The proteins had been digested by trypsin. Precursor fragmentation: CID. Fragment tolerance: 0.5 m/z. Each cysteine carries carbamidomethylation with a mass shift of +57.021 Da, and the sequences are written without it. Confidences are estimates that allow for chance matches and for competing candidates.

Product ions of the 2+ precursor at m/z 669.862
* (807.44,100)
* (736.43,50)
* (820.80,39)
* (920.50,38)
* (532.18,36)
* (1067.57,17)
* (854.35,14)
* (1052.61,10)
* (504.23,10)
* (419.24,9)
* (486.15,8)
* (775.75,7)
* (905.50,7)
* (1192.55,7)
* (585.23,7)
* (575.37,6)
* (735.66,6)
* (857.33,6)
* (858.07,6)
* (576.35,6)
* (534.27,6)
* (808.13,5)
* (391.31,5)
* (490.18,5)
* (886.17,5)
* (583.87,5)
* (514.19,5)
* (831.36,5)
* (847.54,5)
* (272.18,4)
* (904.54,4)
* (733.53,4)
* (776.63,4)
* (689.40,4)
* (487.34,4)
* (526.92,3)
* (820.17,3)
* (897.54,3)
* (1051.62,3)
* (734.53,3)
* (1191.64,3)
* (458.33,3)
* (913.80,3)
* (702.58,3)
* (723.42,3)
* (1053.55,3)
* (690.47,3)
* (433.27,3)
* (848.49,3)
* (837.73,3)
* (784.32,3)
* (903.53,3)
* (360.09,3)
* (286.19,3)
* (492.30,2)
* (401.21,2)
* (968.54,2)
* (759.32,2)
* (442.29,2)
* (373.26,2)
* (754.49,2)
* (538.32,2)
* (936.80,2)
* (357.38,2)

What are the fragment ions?
272.18 b3, 373.26 y3-H2O, 391.31 y3, 401.21 b4-H2O, 419.24 b4, 492.30 y4, 504.23 a5, 514.19 b5-H2O, 532.18 b5, 534.27 y9^2, 585.23 b6-H2O, 736.43 y6, 807.44 y7, 847.54 b8, 848.49 b8 isotope, 903.53 y8-NH3, 920.50 y8, 1067.57 y9, 1192.55 b11

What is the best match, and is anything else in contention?
GDVFIAPFTLMK
Estimated confidence: 0.99

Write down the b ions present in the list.
b3, b4, b5, b8 and b11.

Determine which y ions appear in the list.
y3, y4, y6, y7, y8 and y9.